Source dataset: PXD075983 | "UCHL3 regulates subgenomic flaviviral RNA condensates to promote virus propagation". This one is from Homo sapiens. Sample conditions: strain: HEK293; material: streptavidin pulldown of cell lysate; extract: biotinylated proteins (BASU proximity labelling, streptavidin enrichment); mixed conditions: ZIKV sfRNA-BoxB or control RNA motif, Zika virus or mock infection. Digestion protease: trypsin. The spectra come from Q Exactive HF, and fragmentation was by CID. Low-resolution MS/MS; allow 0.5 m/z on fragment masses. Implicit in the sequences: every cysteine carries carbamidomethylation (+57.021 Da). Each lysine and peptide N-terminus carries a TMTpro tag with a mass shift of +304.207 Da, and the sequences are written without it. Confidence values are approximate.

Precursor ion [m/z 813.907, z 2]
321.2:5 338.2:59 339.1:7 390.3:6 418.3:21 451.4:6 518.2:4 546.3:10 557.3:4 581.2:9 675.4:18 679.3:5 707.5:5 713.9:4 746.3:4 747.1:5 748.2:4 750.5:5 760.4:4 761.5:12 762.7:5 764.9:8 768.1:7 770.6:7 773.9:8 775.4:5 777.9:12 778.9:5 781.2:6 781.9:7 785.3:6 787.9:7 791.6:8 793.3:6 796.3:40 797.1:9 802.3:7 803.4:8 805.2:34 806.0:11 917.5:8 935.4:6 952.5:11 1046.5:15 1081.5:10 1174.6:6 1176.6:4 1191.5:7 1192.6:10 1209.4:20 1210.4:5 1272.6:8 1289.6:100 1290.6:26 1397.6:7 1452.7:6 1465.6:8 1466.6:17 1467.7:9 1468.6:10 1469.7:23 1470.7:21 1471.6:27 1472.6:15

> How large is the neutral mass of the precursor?
1625.799 Da, from (m/z − 1.00728) × 2.

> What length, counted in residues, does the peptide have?
10 residues.

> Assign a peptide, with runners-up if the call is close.
IQEQNEQDYR (confidence 99%)

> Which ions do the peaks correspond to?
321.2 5 y(2)-NH3
338.2 59 y(2)
339.1 7 unknown
390.3 6 a(1)
418.3 21 b(1)
451.4 6 unknown
518.2 4 a(2)
546.3 10 b(2)
557.3 4 unknown
581.2 9 y(4)
675.4 18 b(3)
679.3 5 unknown
707.5 5 unknown
713.9 4 unknown
746.3 4 unknown
747.1 5 unknown
748.2 4 unknown
750.5 5 unknown
760.4 4 unknown
761.5 12 unknown
762.7 5 unknown
764.9 8 unknown
768.1 7 unknown
770.6 7 unknown
773.9 8 unknown
775.4 5 a(4)
777.9 12 unknown
778.9 5 unknown
781.2 6 unknown
781.9 7 unknown
785.3 6 b(4)-H2O
787.9 7 unknown
791.6 8 unknown
793.3 6 unknown
796.3 40 unknown
797.1 9 unknown
802.3 7 unknown
803.4 8 b(4)
805.2 34 precursor-H2O^2
806.0 11 unknown
917.5 8 b(5)
935.4 6 y(7)-NH3
952.5 11 y(7)
1046.5 15 b(6)
1081.5 10 y(8)
1174.6 6 b(7)
1176.6 4 unknown
1191.5 7 y(9)-H2O
1192.6 10 unknown
1209.4 20 y(9)
1210.4 5 y(9) 13C
1272.6 8 b(8)-NH3
1289.6 100 b(8)
1290.6 26 b(8) 13C
1397.6 7 unknown
1452.7 6 b(9)
1465.6 8 unknown
1466.6 17 unknown
1467.7 9 unknown
1468.6 10 unknown
1469.7 23 unknown
1470.7 21 unknown
1471.6 27 unknown
1472.6 15 unknown

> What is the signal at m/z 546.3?
m/z 546.3 is labelled b(2), which refers to the first 2 residues (IQ), charge 1+.